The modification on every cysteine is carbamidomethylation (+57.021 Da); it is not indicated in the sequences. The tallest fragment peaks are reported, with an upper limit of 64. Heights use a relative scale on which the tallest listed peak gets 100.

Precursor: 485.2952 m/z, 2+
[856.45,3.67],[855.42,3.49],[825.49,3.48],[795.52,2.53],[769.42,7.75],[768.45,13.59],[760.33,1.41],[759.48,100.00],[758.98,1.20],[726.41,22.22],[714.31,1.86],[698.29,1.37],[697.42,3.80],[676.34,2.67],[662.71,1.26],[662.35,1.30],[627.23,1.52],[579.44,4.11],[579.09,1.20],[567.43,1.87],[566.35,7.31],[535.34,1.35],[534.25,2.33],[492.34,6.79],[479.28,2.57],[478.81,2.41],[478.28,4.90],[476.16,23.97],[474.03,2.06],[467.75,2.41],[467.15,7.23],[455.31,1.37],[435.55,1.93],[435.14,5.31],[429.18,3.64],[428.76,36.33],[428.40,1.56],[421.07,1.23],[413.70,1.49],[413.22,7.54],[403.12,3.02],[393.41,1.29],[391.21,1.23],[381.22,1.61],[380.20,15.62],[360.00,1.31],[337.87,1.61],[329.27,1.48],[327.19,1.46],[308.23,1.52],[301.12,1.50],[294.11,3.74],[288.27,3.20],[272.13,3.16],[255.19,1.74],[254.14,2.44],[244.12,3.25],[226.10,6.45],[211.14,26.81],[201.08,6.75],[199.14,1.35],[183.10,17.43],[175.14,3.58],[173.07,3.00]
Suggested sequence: LPPGLGFLR (prob. 0.99)
Intensity explained: 60% | Source protein: Uncharacterized protein (AB1Y20_023639, A0AB34JE98) | Measured neutral mass: 968.576 Da | Residues the ladder does not order: P3-L5
Annotated peaks: 759.48 = y7 | 428.76 = y8^2 | 211.14 = b2 | 476.16 = precursor-H2O^2 | 183.10 = a2 | 380.20 = y7^2 | 492.34 = y4 | 435.14 = y3 | 478.28 = b5 | 856.45 = y8 | 175.14 = y1 | 288.27 = y2 | 795.52 = b8 | 760.33 = y7 iso1

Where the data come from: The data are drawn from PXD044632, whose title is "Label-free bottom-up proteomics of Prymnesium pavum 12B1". Source organism: Prymnesium parvum. Experimental condition: strain: 12B1; material: lyophilized cell pellet; extract: tryptic peptides (urea/SDS lysate). Enzyme: trypsin. MS instrument: Orbitrap Fusion | fragmentation: CID. MS2 resolution: low (0.5 m/z tolerance).